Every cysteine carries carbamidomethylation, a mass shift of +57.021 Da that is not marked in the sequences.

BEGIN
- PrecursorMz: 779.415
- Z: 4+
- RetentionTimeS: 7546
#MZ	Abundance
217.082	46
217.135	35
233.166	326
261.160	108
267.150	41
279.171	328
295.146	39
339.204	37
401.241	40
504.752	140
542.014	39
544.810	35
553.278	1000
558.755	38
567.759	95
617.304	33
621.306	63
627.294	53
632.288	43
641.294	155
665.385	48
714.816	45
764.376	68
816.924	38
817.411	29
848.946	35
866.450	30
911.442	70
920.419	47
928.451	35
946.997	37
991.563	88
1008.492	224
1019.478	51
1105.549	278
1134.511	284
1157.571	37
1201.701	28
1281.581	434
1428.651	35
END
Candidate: FIGEQFADHPIKDVVLTVPPFFNQAER, 90%
Explained intensity: 52%
Bond coverage: 7 of 26
Taxon: Nematostella vectensis
Order taken from the database: F1-I2, G3-V15, L16-V18, N23-R27
Labelled peaks: 617.304 [y5], 764.376 [y6], 911.442 [y7], 1008.492 [y8], 504.752 [y8++], 1105.549 [y9], 553.278 [y9++], 261.160 [b2], 848.946 [b15++], 946.997 [b17-H2O++], 233.166 [a2], 267.150 [internal-FF-CO], 295.146 [internal-FF]

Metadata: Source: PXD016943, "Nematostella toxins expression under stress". The material is from Nematostella vectensis. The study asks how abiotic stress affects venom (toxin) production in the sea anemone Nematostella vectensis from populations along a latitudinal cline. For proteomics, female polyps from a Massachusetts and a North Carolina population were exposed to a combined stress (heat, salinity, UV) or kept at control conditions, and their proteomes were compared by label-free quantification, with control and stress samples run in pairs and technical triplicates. Sample details: material: whole polyps (3 females pooled); strain: North Carolina population; treatment: control (20 °C, normal conditions). Proteins were cut into peptides with trypsin. MS instrument: Q Exactive | fragmentation: HCD.